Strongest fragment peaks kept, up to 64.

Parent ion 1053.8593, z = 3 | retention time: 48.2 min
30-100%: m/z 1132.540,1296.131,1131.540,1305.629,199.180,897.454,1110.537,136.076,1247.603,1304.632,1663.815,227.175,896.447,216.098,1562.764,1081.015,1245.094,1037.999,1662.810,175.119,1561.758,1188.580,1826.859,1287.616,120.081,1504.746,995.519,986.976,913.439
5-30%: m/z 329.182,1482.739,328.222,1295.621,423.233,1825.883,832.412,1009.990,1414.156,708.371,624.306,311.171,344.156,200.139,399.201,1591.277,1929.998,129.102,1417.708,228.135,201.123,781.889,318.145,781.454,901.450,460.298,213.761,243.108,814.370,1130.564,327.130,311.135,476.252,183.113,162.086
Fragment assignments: 175.119 (y1), 423.233 (y3), 708.371 (y6), 896.447 (y8), 995.519 (y9), 1110.537 (y10), 1247.603 (y11), 624.306 (y11^2), 1304.632 (y12), 1417.708 (y13), 1504.746 (y14), 1561.758 (y15), 1662.810 (y16), 1825.883 (y17), 913.439 (y17^2), 986.976 (y18^2), 1081.015 (y20^2), 1131.540 (y21^2), 1245.094 (y23^2), 1295.621 (y24^2), 227.175 (b2), 328.222 (b3), 1287.616 (y12-NH3), 1296.131 (b25-NH3^2), 199.180 (a2), 183.113 (SI-H2O internal), 200.139 (NL-CO internal), 201.123 (SI internal), 216.098 (TN internal), 228.135 (NL internal), 243.108 (NQ internal), 311.171 (LTN-H2O internal), 329.182 (LTN internal), 344.156 (TNQ internal), 120.081 (F immonium), 136.076 (Y immonium), 1305.629 (y12+i), 1562.764 (y15+i), 1663.815 (y16+i)
Suggested sequence: ILTNQTNLTSTFYTGSIGHDVSTGVEFTR (firm, 99%)
PTMs: none | Elemental formula: C138H215N37O48 | Monoisotopic mass: 3158.5520 Da | Precursor mass error: +1.3 ppm | Backbone bonds with an ion: 20 of 28 | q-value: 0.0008 | Protein match: Catecholate siderophore receptor Fiu (fiu, P75780) | Residues: 374-402 | Protein's organism: Escherichia coli

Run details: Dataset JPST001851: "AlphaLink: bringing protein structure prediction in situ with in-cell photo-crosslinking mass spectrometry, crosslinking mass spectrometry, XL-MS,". Species of origin: Escherichia coli. Sample conditions: run type: fraction series; strain: K12; material: cells; treatment: photo-leucine labelling and in-cell UV crosslinking; dose: 0.75 mM photo-leucine; time: 22 h growth; medium: M9 minimal medium with 0.2% glucose; extract: membrane fraction, crosslinked peptides enriched by SCX and SEC; fraction: SCX20_SEC6. Enzyme used for proteolysis: trypsin. Run on Orbitrap Fusion Lumos.